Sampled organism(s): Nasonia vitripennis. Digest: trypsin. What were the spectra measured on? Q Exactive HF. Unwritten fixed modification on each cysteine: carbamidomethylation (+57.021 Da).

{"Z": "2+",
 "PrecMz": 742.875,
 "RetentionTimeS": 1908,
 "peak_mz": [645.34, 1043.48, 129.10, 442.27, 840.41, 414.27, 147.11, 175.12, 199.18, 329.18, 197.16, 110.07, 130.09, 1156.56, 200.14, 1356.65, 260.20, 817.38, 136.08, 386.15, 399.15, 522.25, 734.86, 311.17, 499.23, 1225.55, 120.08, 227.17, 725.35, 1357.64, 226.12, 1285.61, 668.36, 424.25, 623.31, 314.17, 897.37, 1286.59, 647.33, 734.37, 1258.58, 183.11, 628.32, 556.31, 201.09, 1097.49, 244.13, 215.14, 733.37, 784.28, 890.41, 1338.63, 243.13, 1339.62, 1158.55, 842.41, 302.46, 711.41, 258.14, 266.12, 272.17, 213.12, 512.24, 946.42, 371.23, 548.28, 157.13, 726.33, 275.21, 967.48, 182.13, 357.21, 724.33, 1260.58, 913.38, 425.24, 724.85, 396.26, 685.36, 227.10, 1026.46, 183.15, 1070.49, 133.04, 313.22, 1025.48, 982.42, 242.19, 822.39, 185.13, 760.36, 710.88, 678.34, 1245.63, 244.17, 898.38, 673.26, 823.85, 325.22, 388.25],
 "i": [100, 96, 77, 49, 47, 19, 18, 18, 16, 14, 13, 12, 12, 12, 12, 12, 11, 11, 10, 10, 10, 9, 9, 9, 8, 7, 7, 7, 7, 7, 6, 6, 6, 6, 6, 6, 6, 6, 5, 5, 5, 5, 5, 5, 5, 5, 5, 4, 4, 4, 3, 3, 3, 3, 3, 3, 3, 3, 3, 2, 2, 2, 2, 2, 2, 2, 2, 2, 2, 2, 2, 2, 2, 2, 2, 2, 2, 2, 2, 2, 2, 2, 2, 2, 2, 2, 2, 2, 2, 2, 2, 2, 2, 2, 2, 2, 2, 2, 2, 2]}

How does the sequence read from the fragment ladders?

Precursor: m/z 742.875; charge: 2+; neutral mass: 1483.735 Da.

For the y series, read from the C-terminus and start from water plus a proton (19.018):
y1 147.11: +128.09 = K
y2 260.20: +113.09 = L/I
y3 388.25: +128.05 = Q
y4 548.28: +160.03 = C(+57.02)
y5 645.34: +97.06 = P
y6 760.36: +115.02 = D
y7 817.38: +57.02 = G
y9 1043.48: +226.10 = a mass that would fit E + P
y10 1156.56: +113.08 = L/I
y11 1285.61: +129.05 = E
y12 1356.65: +71.04 = A
From the final y ion to the whole peptide (MH+): 128.09 = K

The b series goes from the N-terminus, and its starting value is a proton (1.007):
b2 200.14: +199.13 = a mass that would fit A + K
b3 329.18: +129.04 = E
b4 442.27: +113.09 = L/I
b6 668.36: +226.09 = a mass that would fit E + P
b8 840.41: +172.05 = a mass that would fit D + G
b10 1097.49: +257.08 = a mass that would fit C(+57.02) + P
b11 1225.55: +128.06 = Q
b12 1338.63: +113.08 = L/I
Last b ion to whole peptide (MH+, less water): 128.10 = K

Result: KAEL{226.09}GDPCQLK, incomplete where a mass is shown. Leu and Ile weigh the same, so both are written L.

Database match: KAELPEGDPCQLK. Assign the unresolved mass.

- PE: calculated 226.095, observed 226.09
Its calculated mass is 1483.734 Da, and the precursor gives 1483.735.

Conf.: 99%
Fragment assignments: 129.10 (y1-H2O) | 130.09 (y1-NH3) | 133.04 (imm(C(cam))) | 147.11 (y1) | 182.13 (b2-H2O) | 183.11 (b2-NH3) | 200.14 (b2) | 201.09 (internal AE) | 215.14 (internal EL-CO) | 227.10 (internal PE) | 242.19 (y2-H2O) | 243.13 (internal EL) | 260.20 (y2) | 311.17 (b3-H2O) | 314.17 (internal AEL) | 329.18 (b3) | 371.23 (y3-NH3) | 386.15 (internal PCQ) | 388.25 (y3) | 399.15 (internal PEGD) | 414.27 (a4) | 424.25 (b4-H2O) | 425.24 (b4-NH3) | 442.27 (b4) | 499.23 (internal PCQL) | 522.25 (y9 2+) | 548.28 (y4) | 628.32 (y5-NH3) | 645.34 (y5) | 668.36 (b6) | 734.37 (precursor-NH3 2+) | 734.86 (precursor-NH3 2+ isotope) | 760.36 (y6) | 817.38 (y7) | 822.39 (b8-H2O) | 840.41 (b8) | 1025.48 (y9-H2O) | 1026.46 (y9-NH3) | 1043.48 (y9) | 1097.49 (b10) | 1156.56 (y10) | 1225.55 (b11) | 1285.61 (y11) | 1338.63 (b12) | 1339.62 (y12-NH3) | 1356.65 (y12)